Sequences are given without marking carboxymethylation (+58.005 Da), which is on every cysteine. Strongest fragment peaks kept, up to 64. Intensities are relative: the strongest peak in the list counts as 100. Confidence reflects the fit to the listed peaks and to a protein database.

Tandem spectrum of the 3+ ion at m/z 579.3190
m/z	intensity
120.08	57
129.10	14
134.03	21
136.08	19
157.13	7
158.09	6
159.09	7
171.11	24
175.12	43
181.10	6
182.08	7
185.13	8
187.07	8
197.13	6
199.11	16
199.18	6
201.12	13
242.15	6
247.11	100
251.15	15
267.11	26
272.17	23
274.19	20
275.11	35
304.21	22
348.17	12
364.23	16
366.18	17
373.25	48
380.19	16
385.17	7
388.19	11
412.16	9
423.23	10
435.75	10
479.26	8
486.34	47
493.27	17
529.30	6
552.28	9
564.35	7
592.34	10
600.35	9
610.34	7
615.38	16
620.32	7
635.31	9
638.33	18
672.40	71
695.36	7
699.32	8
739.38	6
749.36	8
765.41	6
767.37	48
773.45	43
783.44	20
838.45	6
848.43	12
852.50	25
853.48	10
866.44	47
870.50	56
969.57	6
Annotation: 247.11 (a2); 672.40 (y6); 870.50 (y8); 767.37 (b6); 373.25 (y3); 486.34 (y4); 866.44 (b7); 773.45 (y7); 175.12 (y1); 275.11 (b2); 267.11 (HE internal); 852.50 (y8-H2O); 171.11 (PT-CO internal); 134.03 (a1); 274.19 (y2); 638.33 (b5); 493.27 (LLHE internal); 366.18 (HEV internal); 199.11 (PT internal); 380.19 (LHE internal); 615.38 (y5); 364.23 (LLH internal); 251.15 (LH internal); 348.17 (HEV-H2O internal); 848.43 (b7-H2O); 388.19 (b3); 435.75 (y8++); 853.48 (y8-NH3); 552.28 (b10-H2O++); 479.26 (LHEV internal); 187.07 (GE internal); 749.36 (b6-H2O); 385.17 (PTGE internal); 620.32 (b5-H2O); 181.10 (PT-H2O internal); 739.38 (a6); 969.57 (y9); 197.13 (VP internal); 838.45 (a7); 158.09 (y1-NH3)
Top candidate: CLLLHEVPTGEIVVR
Match probability: 0.99
Also possible: n/a
Elemental formula: C77H130N20O23S | Monoisotopic mass: 1734.9338 Da | Precursor mass error: +0.8 ppm | Explained intensity: 76% | Bond coverage: 12 of 14 | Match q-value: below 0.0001 | Residues whose order the peaks leave open: C1-L2, L4-H5
Likely co-fragmented peptide: LCHLLGMNVM[+15.9949]EFTR, charge 3, m/z 579.94; its peaks: 412.16 (b3); 423.23 (y3); 695.36 (b6); 699.32 (y5)

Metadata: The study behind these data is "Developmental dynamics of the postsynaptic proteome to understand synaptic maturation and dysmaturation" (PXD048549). Species in the dataset: Callithrix jacchus and Mus musculus. Postsynaptic density purified by differential and sucrose gradient centrifugation; reduction, carboxymethylation, desalting, trypsin digestion; nano-LC C18 250 min gradient on Q Exactive HF-X, positive mode, top-10 data-dependent acquisition, label-free quantification. Sample details: health: normal; time: adult; extract: postsynaptic density fraction. Digest: trypsin. Precursors were fragmented using HCD; instrument: Q Exactive HF-X.